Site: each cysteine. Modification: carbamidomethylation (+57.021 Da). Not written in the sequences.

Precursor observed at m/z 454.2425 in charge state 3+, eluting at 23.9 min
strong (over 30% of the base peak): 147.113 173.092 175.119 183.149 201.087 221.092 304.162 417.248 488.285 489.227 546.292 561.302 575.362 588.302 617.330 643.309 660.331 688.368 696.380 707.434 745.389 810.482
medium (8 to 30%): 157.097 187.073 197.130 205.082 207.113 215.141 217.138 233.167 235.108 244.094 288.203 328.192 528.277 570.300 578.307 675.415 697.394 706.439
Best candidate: GSTKDVLNEIER (almost certain)
Molecular formula: C56H97N17O22; Calculated mass: 1359.6994 Da; Cleavages seen: 7 of 11; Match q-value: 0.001; Precursor neutral mass: 1359.706 Da
What each peak is:
* 175.119 = y1
* 660.331 = y5
* 417.248 = y3
* 588.302 = b6
* 304.162 = y2
* 643.309 = y5-17
* 546.292 = y4
* 489.227 = b5
* 528.277 = y4-18

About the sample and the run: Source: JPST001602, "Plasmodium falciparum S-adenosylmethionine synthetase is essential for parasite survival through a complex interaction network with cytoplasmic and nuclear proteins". Sample details: organism: Plasmodium falciparum; strain: NF54; extract: streptavidin pull-down of biotinylated proteins; method: nanoLC-MS/MS Orbitrap Exploris 480 DDA positive mode. The protease used was trypsin. Precursors were fragmented using HCD.